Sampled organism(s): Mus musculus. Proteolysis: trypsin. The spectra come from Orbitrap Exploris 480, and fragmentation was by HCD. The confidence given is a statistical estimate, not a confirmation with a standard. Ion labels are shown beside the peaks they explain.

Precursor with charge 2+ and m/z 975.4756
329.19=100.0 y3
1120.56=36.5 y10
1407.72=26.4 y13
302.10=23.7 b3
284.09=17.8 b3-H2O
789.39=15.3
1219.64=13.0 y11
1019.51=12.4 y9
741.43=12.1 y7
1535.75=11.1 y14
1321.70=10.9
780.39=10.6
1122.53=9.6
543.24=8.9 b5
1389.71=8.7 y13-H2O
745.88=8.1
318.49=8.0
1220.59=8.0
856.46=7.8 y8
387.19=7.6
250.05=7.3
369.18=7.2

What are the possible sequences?
EGDIQSTVTYDLALDPGR
Chance of being right: 99%

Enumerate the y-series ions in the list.
y3, y7, y8, y9, y10, y11, y13 and y14.